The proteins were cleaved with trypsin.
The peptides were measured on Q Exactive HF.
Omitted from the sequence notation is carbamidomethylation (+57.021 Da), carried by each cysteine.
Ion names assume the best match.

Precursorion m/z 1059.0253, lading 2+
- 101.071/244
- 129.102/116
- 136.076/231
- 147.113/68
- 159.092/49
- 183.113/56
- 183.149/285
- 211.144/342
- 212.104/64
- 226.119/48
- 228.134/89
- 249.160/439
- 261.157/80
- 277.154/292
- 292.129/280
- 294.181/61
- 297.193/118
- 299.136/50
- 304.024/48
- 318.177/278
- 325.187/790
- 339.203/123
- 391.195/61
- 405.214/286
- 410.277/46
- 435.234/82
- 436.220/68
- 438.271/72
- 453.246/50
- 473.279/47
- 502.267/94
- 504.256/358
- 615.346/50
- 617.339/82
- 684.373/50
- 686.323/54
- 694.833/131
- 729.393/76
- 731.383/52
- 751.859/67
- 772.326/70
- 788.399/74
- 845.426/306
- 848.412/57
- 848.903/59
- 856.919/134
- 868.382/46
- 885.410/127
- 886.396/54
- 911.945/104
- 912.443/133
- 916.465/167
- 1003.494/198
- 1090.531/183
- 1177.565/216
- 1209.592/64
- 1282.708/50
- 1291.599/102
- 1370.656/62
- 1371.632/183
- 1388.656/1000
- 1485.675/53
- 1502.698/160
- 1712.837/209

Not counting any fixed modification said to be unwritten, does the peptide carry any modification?
Modifications to report: none.

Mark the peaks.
{"y1": 147.113, "y2": 261.157, "y3": 318.177, "y4": 504.256, "y5": 617.339, "y6": 731.383, "y7": 788.399, "y8": 845.426, "y9": 916.465, "y10": 1003.494, "y11": 1090.531, "y12": 1177.565, "y13": 1291.599, "y14": 1388.656, "y14++": 694.833, "y15": 1502.698, "y15++": 751.859, "y17": 1712.837, "y17++": 856.919, "b2": 277.154, "b3": 405.214, "b4": 502.267, "b5": 615.346, "b6": 729.393, "y1-H2O": 129.102, "y14-H2O": 1370.656, "y14-NH3": 1371.632, "y14-NH3++": 686.323, "y15-NH3": 1485.675, "y17-NH3++": 848.412, "y18-H2O++": 911.945, "y18-NH3++": 912.443, "a2": 249.160, "internal-PL-CO": 183.149, "internal-PL": 211.144, "internal-NP": 212.104, "internal-QP": 226.119, "internal-LN": 228.134, "internal-YQ": 292.129, "internal-PNS": 299.136, "internal-PLN": 325.187, "internal-QPL": 339.203, "internal-QPLN": 453.246, "imm. Q": 101.071, "imm. Y": 136.076, "imm. W": 159.092}

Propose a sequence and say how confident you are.
IYQPLNPNSSSAGGNIWGNK
Est. probability: 99%
Other candidates: none close

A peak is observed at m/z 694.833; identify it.
Ion: y14++. m/z: 694.833. Corresponds to the last 14 residues (PNSSSAGGNIWGNK), charge 2+.